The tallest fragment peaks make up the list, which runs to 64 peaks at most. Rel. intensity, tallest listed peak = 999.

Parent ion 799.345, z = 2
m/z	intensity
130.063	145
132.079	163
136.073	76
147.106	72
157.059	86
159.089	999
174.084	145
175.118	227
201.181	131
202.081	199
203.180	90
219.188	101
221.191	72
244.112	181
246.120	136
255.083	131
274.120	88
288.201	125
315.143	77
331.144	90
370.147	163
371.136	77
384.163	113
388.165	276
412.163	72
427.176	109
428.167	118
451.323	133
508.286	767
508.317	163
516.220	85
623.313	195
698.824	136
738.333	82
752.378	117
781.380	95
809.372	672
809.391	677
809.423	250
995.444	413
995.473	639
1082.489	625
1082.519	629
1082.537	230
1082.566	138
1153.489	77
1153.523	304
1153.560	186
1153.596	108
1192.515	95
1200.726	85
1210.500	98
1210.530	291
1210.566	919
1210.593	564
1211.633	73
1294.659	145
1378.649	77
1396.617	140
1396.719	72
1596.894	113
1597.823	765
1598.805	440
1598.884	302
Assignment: NSWGASWGEDGYIR
Confidence: 99%
Alternative assignments: none close
Share of listed intensity explained: 44% | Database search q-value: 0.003 | Observed mass: 1596.675 Da | Order not shown by the fragments: N1-S2, G8-E9, G11-Y12
Fragment assignments:
175.118  y1
288.201  y2
508.286  y4
623.313  y5
809.372  y7
995.444  y8
1082.489  y9
1153.523  y10
1210.566  y11
1396.617  y12
698.824  y12^2
202.081  b2
388.165  b3
516.220  b5
1192.515  y11-H2O
370.147  b3-H2O
371.136  b3-NH3
427.176  b4-H2O
315.143  int WGA
136.073  immonium Y
159.089  immonium W

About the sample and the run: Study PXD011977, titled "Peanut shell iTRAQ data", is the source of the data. Source species: Arachis hypogaea. iTRAQ-labelled peptides pooled, fractionated by high-pH (pH 9.8) reversed-phase HPLC on a Prominence system, fractions analysed on a TripleTOF 5600. Sample details: run type: fraction series; material: shell; extract: high-pH reversed-phase peptide fraction; itraq channels: mixed treatment conditions. Enzyme used for proteolysis: trypsin. Acquired on TripleTOF 5600.